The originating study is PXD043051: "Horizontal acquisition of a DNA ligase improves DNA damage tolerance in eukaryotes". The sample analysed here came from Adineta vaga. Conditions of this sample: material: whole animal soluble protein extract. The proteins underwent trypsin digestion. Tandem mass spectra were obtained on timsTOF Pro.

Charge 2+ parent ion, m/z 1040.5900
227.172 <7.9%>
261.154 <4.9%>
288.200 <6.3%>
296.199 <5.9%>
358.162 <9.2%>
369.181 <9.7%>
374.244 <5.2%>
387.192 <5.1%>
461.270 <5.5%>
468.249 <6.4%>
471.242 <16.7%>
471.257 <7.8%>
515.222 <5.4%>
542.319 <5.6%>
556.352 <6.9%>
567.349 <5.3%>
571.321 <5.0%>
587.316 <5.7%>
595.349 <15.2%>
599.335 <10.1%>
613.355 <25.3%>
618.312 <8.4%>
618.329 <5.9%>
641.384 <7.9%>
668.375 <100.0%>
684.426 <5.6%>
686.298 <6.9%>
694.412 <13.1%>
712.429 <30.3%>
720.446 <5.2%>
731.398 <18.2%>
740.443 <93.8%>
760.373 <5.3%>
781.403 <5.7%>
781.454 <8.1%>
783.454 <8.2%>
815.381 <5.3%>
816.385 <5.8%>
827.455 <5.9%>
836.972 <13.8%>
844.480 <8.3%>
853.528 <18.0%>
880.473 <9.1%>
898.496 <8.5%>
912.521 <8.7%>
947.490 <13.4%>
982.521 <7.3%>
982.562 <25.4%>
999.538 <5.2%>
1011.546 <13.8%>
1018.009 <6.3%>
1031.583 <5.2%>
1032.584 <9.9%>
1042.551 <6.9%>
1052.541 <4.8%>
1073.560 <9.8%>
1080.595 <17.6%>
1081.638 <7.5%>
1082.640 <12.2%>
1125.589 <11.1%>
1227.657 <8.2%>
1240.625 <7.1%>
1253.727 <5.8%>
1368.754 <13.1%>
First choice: ADLLSLVDATVEIPQAGVIR, probability 0.90
Modified residues: none
Chemical formula: C92H158N24O30
Theoretical neutral mass: 2079.1576 Da
Precursor mass error: +3.8 ppm
Observed mass: 2079.165 Da
Order taken from the database: A1-L6, P14-V18, I19-R20
Interpreted peaks: 288.200: y(2) | 387.192: int VDAT | 468.249: int EIPQ | 595.349: b(6)-H2O | 613.355: b(6) | 694.412: b(7)-H2O | 712.429: b(7) | 740.443: y(7) | 827.455: b(8) | 853.528: y(8) | 880.473: b(9)-H2O | 898.496: b(9) | 982.562: y(9) | 999.538: b(10) | 1031.583: prec-H2O++ | 1080.595: b(11)-H2O | 1081.638: y(10) | 1227.657: b(12) | 1253.727: y(12) | 1368.754: y(13)